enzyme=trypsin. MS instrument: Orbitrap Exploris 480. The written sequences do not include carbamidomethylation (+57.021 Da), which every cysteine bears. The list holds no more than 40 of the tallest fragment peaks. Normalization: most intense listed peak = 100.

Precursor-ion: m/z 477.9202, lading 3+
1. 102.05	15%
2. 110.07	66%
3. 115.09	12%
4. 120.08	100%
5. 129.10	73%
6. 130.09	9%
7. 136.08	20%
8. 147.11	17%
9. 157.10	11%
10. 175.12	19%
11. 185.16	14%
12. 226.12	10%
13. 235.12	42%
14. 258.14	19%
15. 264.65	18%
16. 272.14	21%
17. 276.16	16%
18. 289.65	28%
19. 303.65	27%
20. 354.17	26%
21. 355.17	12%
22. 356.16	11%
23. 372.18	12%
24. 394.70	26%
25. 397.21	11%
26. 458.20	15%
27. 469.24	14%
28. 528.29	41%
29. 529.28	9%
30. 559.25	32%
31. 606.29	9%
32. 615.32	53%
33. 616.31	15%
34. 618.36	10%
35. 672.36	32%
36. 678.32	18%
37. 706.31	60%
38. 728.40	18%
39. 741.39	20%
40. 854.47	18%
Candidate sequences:
* PSGNLYKPLADEK - probable, 90%
PTMs: none
Molecular formula: C64H102N16O21
Precursor mass error: -1.2 ppm
Cleavages seen: 5 of 12
Observed mass: 1430.739 Da
Cleavage: one end was not made by the enzyme
Order not fixed by the main ion series: P1-N4, Y6-K7, P8-D11
Fragment annotation: 102.05 E immonium, 129.10 y(1)-H2O, 130.09 y(1)-NH3, 136.08 Y immonium, 147.11 y(1), 157.10 a(2), 258.14 y(2)-H2O, 276.16 y(2), 356.16 b(4), 397.21 internal PLAD, 469.24 b(5), 672.36 y(6)